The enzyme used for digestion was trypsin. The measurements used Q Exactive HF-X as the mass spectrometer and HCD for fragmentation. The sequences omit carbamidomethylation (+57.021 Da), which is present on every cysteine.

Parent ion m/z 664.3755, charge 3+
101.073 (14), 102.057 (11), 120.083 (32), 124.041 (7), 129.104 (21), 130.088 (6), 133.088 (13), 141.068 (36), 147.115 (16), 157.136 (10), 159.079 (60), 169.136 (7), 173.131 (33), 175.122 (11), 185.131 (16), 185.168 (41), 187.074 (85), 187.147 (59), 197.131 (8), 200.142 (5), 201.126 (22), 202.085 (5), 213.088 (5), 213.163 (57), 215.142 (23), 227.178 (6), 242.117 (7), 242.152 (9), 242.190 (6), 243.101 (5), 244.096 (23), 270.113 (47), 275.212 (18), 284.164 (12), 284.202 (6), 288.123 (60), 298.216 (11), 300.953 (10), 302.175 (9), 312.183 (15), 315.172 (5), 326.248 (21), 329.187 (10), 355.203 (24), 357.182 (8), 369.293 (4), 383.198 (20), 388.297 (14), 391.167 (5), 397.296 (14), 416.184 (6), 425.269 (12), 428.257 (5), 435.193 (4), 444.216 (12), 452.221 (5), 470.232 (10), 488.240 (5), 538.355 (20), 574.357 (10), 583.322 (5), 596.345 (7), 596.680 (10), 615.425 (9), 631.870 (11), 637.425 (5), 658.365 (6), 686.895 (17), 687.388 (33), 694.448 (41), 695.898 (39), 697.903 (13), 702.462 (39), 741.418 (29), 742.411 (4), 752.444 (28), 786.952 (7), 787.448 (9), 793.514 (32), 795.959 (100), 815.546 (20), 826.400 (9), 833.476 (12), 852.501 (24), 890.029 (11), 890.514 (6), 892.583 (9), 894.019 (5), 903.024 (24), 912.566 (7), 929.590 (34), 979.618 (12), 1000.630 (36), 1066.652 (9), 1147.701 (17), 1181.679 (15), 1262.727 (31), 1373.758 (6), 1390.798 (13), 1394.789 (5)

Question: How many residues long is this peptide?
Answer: 18 residues long.

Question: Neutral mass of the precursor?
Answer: Mass (neutral) 1990.105 Da, computed as (m/z − 1.00728) × 3.

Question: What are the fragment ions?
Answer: imm(Q) (101.073) | imm(E) (102.057) | imm(F) (120.083) | y1-18 (129.104) | y1-17 (130.088) | y1 (147.115) | a2 (159.079) | int LS-28 (173.131) | b2 (187.074) | int TL-28 (187.147) | int TL-18 (197.131) | int LS (201.126) | int SN (202.085) | int TL (215.142) | int IL (227.178) | int IQ (242.152) | int LK (242.190) | int QD (244.096) | b3-18 (270.113) | y2 (275.212) | int TLS-18 (284.164) | b3 (288.123) | int TLS (302.175) | int NLS (315.172) | int SIQ (329.187) | int IQD (357.182) | b4-18 (383.198) | y3 (388.297) | int QDF (391.167) | int LSNI (428.257) | int SIQD (444.216) | b5-18 (470.232) | b5 (488.240) | y10^2 (574.357) | b6-18 (583.322) | y5 (615.425) | y11^2 (631.870) | precursor-18^3 (658.365) | y12-18^2 (686.895) | y12-17^2 (687.388) | y12^2 (695.898) | y6 (702.462) | y13^2 (752.444) | y14-18^2 (786.952) | y14-17^2 (787.448) | y14^2 (795.959) | y7 (815.546) | b8-18 (826.400) | y15^2 (852.501) | y16-18^2 (894.019) | y16^2 (903.024) | y8-17 (912.566) | y8 (929.590) | y9 (1000.630) | y10 (1147.701) | y11 (1262.727) | y12-17 (1373.758) | y12 (1390.798)

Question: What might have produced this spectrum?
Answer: {"GETLSIQDFANLSNILKK": "99%"}